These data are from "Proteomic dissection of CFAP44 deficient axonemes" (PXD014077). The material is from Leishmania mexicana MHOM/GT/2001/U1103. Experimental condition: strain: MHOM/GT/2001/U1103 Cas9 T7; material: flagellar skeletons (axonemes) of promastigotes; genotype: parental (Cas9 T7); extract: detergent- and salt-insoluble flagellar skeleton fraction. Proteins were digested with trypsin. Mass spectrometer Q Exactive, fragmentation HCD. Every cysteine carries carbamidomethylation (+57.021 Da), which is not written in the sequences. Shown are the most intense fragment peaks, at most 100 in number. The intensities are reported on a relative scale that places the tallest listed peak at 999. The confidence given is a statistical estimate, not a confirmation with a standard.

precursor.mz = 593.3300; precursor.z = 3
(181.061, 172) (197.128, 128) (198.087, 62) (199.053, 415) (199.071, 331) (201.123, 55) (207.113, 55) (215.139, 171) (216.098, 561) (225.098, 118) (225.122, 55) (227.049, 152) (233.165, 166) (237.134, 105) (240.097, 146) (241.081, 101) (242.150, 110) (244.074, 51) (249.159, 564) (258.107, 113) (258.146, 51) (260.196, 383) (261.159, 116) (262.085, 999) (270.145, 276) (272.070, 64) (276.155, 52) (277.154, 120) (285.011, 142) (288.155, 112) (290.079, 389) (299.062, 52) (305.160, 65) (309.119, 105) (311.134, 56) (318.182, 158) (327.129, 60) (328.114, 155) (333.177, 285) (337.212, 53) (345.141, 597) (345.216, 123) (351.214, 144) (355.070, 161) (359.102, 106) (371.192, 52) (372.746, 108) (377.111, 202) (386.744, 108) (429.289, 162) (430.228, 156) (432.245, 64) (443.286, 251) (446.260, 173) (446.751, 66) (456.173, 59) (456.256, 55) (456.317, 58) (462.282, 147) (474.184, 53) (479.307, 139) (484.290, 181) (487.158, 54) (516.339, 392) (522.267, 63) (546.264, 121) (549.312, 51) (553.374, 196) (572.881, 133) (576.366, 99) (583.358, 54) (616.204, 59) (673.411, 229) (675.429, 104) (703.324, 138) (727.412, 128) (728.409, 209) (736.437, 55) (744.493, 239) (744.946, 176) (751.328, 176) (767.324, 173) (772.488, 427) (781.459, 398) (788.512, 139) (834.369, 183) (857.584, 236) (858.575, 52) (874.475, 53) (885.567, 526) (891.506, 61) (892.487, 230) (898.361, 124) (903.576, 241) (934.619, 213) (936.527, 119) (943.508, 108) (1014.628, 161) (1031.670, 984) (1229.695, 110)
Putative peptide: CESQELPPRKPPVIK
Assignment confidence: 0.99
Formula: C78H132N22O23S | Matched intensity: 33% | Cleavages seen: 8 of 14 | Protein match: Flagellum targeting protein kharon1 (LMXM_36_5850, E9AU20) | Position in protein: 292-306 | Species: Leishmania mexicana | Neutral mass: 1776.968 Da | Order not fixed by the main ion series: C1-E2, Q4-E5, P8-K10, P12-V13, I14-K15
Peak identities: 262.085 a2, 1031.670 y9, 345.141 int ESQ, 516.339 y9^2+, 290.079 b2, 260.196 y2, 673.411 int PPRKPP, 934.619 y8, 377.111 b3, 553.374 y5, 744.946 y13^2+, 351.214 int PPR, 479.307 int PPRK, 572.881 y10^2+, 359.102 b3-H2O, 675.429 int PRKPPV, 272.070 b2-H2O, 327.129 int ESQ-H2O, 616.204 b5-H2O, 456.317 y4, 736.437 y13-NH3^2+, 487.158 b4-H2O, 474.184 int ESQE, 371.192 int QEL